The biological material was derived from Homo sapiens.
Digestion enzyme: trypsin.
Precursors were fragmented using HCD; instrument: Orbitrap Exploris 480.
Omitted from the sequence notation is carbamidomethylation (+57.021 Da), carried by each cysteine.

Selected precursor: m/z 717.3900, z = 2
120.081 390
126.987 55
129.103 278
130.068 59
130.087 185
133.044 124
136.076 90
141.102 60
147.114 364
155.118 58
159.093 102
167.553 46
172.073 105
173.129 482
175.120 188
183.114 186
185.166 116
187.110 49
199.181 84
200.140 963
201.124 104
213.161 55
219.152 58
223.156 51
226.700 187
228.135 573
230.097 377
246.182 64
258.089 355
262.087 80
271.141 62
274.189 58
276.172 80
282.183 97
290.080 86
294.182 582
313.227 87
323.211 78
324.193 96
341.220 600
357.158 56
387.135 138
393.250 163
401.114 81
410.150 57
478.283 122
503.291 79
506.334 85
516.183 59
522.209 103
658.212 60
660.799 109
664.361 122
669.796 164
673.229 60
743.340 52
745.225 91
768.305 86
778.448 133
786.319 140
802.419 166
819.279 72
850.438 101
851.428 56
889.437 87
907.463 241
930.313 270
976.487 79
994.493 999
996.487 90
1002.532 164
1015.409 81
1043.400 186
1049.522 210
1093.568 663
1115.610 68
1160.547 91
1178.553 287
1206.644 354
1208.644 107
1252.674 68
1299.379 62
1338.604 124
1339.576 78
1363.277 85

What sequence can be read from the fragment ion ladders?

With m/z 717.3900 and charge 2+, the precursor has a neutral mass of 1432.765 Da.

We read the y series from the C-terminus, starting from water plus a proton (19.018):
y1 175.120: +156.102 = R
y2 274.189: +99.069 = V
y4 478.283: +204.094 = a gap that fits F + G (order open)
y5 664.361: +186.078 = W
y6 850.438: +186.077 = W
y7 907.463: +57.025 = G
y8 994.493: +87.030 = S
y9 1093.568: +99.075 = V
y10 1206.644: +113.076 = L/I
Intact peptide (MH+) less the final y ion: 227.13 = a gap that fits A + R, or L/I + N, or Q + V (order open)

The b series is read from the N-terminus and starts from a proton (1.007):
b2 228.135: +227.128 = a gap that fits A + R, or L/I + N, or Q + V (order open)
b3 341.220: +113.085 = L/I

These singly charged ions give only part of the sequence: {227.128}LVSGWW{204.094}VR. L = Leu or Ile.

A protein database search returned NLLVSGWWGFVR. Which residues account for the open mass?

227.128: NL, 227.127 by calculation
204.094: GF, 204.090 by calculation
Calculated mass 1432.762 Da; observed 1432.765 Da.

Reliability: high
Peak identities:
ion	m/z
imm. F	120.081
imm. W	159.093
y1	175.120
int(LV-CO)	185.166
int(VS)	187.110
a2	200.140
int(LV)	213.161
b2	228.135
y2	274.189
a3	313.227
b3-H2O	323.211
b3-NH3	324.193
b3	341.220
y4	478.283
y5	664.361
y6	850.438
y7	907.463
y8-H2O	976.487
y8	994.493
y9	1093.568
y10	1206.644